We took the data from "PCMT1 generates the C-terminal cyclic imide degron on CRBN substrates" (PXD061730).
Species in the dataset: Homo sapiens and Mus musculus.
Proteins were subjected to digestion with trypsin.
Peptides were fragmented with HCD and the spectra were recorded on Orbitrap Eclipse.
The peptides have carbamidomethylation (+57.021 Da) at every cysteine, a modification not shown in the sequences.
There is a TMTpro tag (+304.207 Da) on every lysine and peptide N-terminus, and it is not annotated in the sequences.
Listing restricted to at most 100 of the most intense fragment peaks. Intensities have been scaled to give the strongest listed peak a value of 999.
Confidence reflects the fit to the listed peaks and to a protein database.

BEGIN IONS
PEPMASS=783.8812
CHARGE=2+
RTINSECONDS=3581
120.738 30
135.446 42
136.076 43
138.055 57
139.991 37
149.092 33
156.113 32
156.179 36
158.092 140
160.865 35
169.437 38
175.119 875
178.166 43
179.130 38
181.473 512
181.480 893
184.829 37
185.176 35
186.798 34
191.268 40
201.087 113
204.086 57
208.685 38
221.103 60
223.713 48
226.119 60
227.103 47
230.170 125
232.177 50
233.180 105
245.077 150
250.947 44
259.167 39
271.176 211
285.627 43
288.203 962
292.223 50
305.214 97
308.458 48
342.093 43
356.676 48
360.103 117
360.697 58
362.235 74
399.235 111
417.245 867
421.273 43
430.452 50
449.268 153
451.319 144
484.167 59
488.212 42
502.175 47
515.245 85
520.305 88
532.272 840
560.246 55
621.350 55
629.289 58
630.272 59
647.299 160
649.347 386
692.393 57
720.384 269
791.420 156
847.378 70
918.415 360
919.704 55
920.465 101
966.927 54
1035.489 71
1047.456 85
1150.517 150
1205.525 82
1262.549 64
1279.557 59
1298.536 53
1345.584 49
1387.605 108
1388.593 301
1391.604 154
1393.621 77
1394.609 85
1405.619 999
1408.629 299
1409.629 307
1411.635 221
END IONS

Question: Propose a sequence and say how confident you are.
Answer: GSAEAAEDDEIR [high, 99%]

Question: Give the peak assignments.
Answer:
y1 175.12
y2 288.20
y3 417.25
y4 532.27
y5 647.30
y7 847.38
y8 918.42
y9 1047.46
y11 1205.53
b1 362.24
b2 449.27
b3 520.31
b4 649.35
b5 720.38
b6 791.42
b7 920.47
b8 1035.49
b9 1150.52
b10 1279.56
y1-NH3 158.09
y2-NH3 271.18
y3-H2O 399.24
y4-NH3 515.25
y5-H2O 629.29
y5-NH3 630.27
a2 421.27
a4 621.35
a5 692.39
internal AE 201.09
internal ED 245.08
internal EDD-H2O 342.09
internal EDD 360.10
tag ion 305.21

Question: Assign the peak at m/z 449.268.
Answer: m/z 449.268, ion b2, the first 2 residues (GS), charge 1+.